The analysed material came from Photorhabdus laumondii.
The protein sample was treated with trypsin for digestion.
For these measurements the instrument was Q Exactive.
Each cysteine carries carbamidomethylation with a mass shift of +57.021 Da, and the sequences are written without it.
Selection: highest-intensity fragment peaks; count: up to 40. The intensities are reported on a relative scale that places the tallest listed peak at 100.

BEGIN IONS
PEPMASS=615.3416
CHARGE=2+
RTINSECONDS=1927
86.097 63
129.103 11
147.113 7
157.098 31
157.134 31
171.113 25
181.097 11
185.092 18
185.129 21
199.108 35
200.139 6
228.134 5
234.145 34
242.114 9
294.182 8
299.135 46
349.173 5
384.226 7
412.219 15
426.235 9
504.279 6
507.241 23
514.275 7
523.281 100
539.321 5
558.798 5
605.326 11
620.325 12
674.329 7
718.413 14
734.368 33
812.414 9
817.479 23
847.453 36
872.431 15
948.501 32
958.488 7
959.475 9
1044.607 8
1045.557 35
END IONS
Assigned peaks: [(147.113, "y1"), (234.145, "y2"), (349.173, "y3"), (507.241, "y5"), (620.325, "y6"), (734.368, "y7"), (847.453, "y8"), (948.501, "y9"), (1045.557, "y10"), (523.281, "y10^2+"), (558.798, "y11^2+"), (185.129, "b2"), (129.103, "y1-18"), (514.275, "y10-18^2+"), (157.134, "a2"), (171.113, "int LG"), (181.097, "int PT-18"), (199.108, "int PT"), (200.139, "int IN-28"), (228.134, "int IN"), (426.235, "int PTIN"), (539.321, "int PTINL"), (86.097, "Imm-L/I")]
Call: IAPTINLGTDSK
Reliability: firm
Alternative assignments: -
Chemical formula: C53H92N14O19 | Monoisotopic mass: 1228.6663 Da | Precursor mass error: +1.9 ppm | Share of listed intensity explained: 69% | Source protein: ABC transporter substrate-binding protein (GPY51_13935, A0A6L9JQ15)